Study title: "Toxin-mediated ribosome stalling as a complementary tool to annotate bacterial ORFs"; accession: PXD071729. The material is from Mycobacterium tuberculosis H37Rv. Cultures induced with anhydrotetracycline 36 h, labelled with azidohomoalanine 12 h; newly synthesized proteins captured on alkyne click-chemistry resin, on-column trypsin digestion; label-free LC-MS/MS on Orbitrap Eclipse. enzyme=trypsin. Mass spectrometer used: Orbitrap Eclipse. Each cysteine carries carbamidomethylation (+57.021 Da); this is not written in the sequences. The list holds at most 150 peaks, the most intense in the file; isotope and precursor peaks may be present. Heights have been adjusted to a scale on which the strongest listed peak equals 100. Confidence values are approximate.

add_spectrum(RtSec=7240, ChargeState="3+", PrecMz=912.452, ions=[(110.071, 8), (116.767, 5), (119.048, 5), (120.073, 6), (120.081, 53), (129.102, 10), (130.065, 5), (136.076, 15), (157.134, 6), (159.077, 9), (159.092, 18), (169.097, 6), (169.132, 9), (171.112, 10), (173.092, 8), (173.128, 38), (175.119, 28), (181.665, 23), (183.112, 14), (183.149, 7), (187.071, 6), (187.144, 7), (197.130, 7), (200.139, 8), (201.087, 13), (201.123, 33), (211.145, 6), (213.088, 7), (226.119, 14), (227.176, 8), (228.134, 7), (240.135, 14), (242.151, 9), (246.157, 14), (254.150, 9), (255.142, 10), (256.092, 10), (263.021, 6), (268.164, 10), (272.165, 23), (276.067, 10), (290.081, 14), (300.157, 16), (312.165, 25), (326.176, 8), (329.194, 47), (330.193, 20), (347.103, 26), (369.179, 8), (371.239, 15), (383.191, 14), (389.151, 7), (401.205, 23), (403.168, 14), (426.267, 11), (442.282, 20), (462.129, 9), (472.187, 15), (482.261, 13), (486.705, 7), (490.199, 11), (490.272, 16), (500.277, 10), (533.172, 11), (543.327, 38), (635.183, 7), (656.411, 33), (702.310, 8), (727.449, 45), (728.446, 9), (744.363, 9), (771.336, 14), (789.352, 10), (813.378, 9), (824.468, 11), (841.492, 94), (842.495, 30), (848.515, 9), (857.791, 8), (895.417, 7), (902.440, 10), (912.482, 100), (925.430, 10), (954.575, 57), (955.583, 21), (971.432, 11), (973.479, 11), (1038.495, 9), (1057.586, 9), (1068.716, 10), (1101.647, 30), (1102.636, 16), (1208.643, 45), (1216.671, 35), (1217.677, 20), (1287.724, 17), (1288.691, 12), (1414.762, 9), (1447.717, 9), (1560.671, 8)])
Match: SIAEVCELSIADCADFLNALTLGPR
Match confidence: very high, 99%
Mods: only the fixed ones
Molecular formula: C117H191N31O40S2
Calculated mass: 2734.3306 Da
Intensity explained: 61%
Backbone bonds with an ion: 17 of 24
From protein: UvrABC system protein A (uvrA, P9WQK7)
Taxon: Mycobacterium tuberculosis
Peak assignments: immonium F = 120.081, int(AD-CO) = 159.077, int(LG) = 171.112, int(AE-CO) = 173.092, a2 = 173.128, y1 = 175.119, b2-H2O = 183.112, int(AD) = 187.071, int(LN-CO) = 200.139, int(AE) = 201.087, b2 = 201.123, int(LN) = 228.134, b3-H2O = 254.150, y2-NH3 = 255.142, int(LGP) = 268.164, b3 = 272.165, int(DC) = 276.067, int(CE) = 290.081, int(AEV) = 300.157, y3-NH3 = 312.165, y3 = 329.194, int(ADC) = 347.103, b4-H2O = 383.191, int(EVC) = 389.151, b4 = 401.205, int(CEL) = 403.168, y4 = 442.282, int(DCAD) = 462.129, b5-H2O = 482.261, int(CELS) = 490.199, b5 = 500.277, y5 = 543.327, y6 = 656.411, y7 = 727.449, y7 13C = 728.446, b7-H2O = 771.336, b7 = 789.352, y8-NH3 = 824.468, y8 = 841.492, y8 13C = 842.495, b8 = 902.440, y9 = 954.575, y9 13C = 955.583, y10 = 1101.647, y11 = 1216.671, y11 13C = 1217.677, y12 = 1287.724